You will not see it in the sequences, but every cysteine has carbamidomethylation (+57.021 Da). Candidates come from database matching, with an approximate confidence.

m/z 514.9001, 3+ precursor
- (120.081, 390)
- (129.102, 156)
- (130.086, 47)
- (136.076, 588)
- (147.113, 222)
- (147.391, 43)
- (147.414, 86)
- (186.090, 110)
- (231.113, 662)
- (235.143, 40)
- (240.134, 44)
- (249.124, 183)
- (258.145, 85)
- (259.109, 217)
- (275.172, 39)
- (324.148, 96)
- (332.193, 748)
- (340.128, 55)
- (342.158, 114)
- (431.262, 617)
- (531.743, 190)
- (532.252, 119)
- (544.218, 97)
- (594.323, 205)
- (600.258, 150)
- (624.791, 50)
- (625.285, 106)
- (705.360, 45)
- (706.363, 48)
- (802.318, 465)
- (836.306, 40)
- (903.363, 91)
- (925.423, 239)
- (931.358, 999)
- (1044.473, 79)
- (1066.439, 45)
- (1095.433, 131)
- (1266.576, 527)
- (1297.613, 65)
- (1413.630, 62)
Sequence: EFGFHSDEYVGQK
Probability: 99%
Mods: none
Chemical formula: C70H95N17O23
Matched intensity: 77%
Bond coverage: 9 of 12
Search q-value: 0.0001
Source protein: WD repeat-containing protein 55 homolog (LOC113501471, A0A7E5WE32)
Residues: 287-299
Neutral mass: 1541.678 Da
Order not shown by the fragments: G3-F4, S6-E8
Assignments: {"931.358": "b8-H2O", "332.193": "y3", "431.262": "y4", "136.076": "immonium Y", "1266.576": "y11", "802.318": "b7-H2O", "120.081": "immonium F", "925.423": "y8", "147.113": "y1", "259.109": "b2-H2O", "594.323": "y5", "531.743": "y9++", "249.124": "a2", "129.102": "y1-H2O", "600.258": "b5-H2O", "342.158": "int GFH", "258.145": "y2-NH3", "1044.473": "y9-H2O", "1413.630": "y12", "624.791": "y11-H2O++", "130.086": "y1-NH3", "705.360": "y6-H2O", "275.172": "y2"}

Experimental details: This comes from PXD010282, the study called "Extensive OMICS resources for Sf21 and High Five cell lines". The study's record names Spodoptera frugiperda and Trichoplusia ni. Proteins were subjected to digestion with trypsin. Fragment m/z values are singly charged equivalents where a charge could be assigned, and as recorded otherwise.